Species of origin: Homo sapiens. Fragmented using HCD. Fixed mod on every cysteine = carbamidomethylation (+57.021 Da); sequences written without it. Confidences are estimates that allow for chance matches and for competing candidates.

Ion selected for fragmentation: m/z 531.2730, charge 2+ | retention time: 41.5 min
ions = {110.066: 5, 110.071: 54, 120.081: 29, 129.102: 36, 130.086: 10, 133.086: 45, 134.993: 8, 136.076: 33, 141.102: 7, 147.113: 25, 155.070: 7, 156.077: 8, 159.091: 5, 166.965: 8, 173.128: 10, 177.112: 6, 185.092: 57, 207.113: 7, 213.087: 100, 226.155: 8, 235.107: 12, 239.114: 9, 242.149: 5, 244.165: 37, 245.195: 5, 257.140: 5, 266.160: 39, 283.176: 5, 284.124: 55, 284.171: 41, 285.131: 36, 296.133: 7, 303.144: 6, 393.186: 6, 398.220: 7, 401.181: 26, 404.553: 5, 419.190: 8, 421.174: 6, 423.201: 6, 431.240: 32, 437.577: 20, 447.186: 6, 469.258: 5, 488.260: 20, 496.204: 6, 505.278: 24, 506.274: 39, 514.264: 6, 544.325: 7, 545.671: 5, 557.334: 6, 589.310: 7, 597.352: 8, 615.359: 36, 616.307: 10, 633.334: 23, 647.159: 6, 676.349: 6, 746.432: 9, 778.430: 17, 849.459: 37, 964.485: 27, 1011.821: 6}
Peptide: PDAYALFHK
Assignment confidence: 0.99
Runners-up: none in contention
Modified residues: none
Theoretical neutral mass: 1060.5342 Da
Error: -2.6 ppm
Taxon: Homo sapiens
Precursor neutral mass: 1060.531 Da
Stretches of unproven order: none
Labelled peaks: 110.07 (imm. H), 120.08 (imm. F), 129.10 (y1-H2O), 130.09 (y1-NH3), 136.08 (imm. Y), 147.11 (y1), 185.09 (a2), 207.11 (AY-CO internal), 213.09 (b2), 235.11 (AY internal), 266.16 (y2-H2O), 284.12 (b3), 284.17 (y2), 398.22 (LFH internal), 419.19 (a4), 421.17 (DAYA internal), 431.24 (y3), 447.19 (b4), 469.26 (ALFH internal), 544.33 (y4), 615.36 (y5), 778.43 (y6), 849.46 (y7), 964.49 (y8)